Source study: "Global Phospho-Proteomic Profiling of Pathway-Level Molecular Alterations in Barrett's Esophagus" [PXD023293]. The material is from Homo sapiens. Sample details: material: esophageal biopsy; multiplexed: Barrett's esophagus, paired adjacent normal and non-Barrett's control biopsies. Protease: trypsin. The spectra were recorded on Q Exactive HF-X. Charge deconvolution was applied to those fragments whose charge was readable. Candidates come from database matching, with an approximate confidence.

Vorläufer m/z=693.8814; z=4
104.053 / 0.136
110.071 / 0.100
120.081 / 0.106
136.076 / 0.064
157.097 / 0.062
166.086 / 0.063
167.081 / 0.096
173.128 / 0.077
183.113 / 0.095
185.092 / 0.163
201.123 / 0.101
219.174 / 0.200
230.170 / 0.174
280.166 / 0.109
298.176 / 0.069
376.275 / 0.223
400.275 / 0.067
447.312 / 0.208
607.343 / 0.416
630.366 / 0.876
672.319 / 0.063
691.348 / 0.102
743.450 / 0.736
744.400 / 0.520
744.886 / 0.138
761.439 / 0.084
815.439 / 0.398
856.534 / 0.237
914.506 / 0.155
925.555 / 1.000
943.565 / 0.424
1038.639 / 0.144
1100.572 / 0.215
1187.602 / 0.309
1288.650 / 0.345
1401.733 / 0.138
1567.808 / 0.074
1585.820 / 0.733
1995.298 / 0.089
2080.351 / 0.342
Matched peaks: y1 = 376.275, y2 = 447.312, y3 = 607.343, y4 = 744.400, y5 = 815.439, y6 = 914.506, y8 = 1100.572, y9 = 1187.602, y10 = 1288.650, y11 = 1401.733, y12++ = 744.886, y13 = 1585.820, b4 = 630.366, b5 = 743.450, b6 = 856.534, b7 = 943.565, y13-H2O = 1567.808, b7-H2O = 925.555, b8-H2O = 1038.639, int PS-CO = 157.097, int PS-H2O = 167.081, int LS-CO = 173.128, int LS-H2O = 183.113, int PS = 185.092, int LS = 201.123, int PSL-H2O = 280.166, int PSL = 298.176, imm. M = 104.053, imm. H = 110.071, tag ion = 230.170
Best match: [+229.1629]-LATDLLSLMPSLTSGEVAHC[+57.0215]AK[+229.1629] (very high, 99%)
Molecular formula: C115[13C]8H208N28[15N]2O37S2
Monoisotopic mass: 2771.4967 Da
Precursor error: -0.1 ppm
Backbone bonds with an ion: 16 of 21
Protein match: FAST kinase domain-containing protein 4 (TBRG4, Q969Z0)
Protein positions: 316-337
Taxon: Homo sapiens
Neutral mass: 2771.496 Da